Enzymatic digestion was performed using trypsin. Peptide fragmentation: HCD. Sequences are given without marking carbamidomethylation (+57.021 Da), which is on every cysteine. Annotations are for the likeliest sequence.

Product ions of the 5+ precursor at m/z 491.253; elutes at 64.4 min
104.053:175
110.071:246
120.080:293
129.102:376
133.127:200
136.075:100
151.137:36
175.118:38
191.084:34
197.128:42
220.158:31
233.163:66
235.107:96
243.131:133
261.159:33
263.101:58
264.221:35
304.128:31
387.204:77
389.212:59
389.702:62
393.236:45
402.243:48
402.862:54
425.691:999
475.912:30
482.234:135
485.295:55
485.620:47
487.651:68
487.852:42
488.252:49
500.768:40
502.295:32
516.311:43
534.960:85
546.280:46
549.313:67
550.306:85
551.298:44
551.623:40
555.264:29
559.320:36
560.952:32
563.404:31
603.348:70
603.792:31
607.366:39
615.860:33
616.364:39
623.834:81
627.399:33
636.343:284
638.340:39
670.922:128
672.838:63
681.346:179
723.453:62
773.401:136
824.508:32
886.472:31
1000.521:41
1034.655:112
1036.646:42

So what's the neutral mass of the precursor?
With 1.00728 as the proton mass, (m/z − 1.00728) × 5 = 2451.229 Da.

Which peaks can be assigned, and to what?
[(175.12, "y1"), (402.24, "y3"), (549.31, "y4"), (636.34, "y5"), (773.40, "y6"), (387.20, "y6^2+"), (1000.52, "y8"), (500.77, "y8^2+"), (550.31, "y9^2+"), (623.83, "y10^2+"), (681.35, "y11^2+"), (534.96, "y13^3+"), (243.13, "b4^2+"), (425.69, "b7^2+"), (482.23, "b8^2+"), (546.28, "b9^2+"), (603.79, "b10^2+"), (402.86, "b10^3+"), (672.84, "y11-17^2+"), (555.26, "b5-17"), (487.65, "precursor-18^5+"), (487.85, "precursor-17^5+"), (235.11, "int(SF)"), (263.10, "int(DF)"), (110.07, "Imm-H"), (120.08, "Imm-F"), (136.08, "Imm-Y")]

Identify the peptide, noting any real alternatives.
RRGDSYDLKDFVNLHSFQVR (0.99)

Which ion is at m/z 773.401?
The peak at m/z 773.401 is the ion y6, which here means the last 6 residues (HSFQVR), charge 1+.

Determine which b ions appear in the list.
b4, b7, b8, b9 and b10.